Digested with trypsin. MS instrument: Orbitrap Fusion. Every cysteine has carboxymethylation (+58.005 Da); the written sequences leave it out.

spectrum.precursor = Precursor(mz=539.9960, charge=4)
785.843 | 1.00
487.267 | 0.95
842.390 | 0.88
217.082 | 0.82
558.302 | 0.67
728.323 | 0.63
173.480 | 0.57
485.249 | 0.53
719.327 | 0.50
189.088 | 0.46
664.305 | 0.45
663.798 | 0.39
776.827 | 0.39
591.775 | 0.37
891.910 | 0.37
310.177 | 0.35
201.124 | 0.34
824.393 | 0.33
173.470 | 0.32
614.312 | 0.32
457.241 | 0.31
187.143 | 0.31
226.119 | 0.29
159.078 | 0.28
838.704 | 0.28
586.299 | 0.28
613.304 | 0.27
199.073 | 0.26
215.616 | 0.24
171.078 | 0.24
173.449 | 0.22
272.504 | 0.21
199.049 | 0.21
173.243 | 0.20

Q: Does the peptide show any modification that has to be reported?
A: None to report.

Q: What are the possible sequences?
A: ASSEVLDEGSTDKDHEFYK
Est. probability: 0.99
Could also be: nothing close

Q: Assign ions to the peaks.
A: 785.843 y13^2 | 842.390 y14^2 | 728.323 y12^2 | 719.327 y12-H2O^2 | 664.305 y11^2+i | 663.798 y11^2 | 776.827 y13-H2O^2 | 591.775 y9^2 | 891.910 y15^2 | 310.177 y2 | 457.241 y3 | 159.078 b2

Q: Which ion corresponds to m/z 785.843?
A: m/z 785.843 is identified as y13^2, representing the last 13 residues (DEGSTDKDHEFYK), charge 2+.

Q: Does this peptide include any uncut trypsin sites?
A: Yes, 1; the enzyme did not cut after K13.

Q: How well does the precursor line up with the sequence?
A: Computed m/z 539.9959, giving +0.1 ppm error.

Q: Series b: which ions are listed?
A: b2.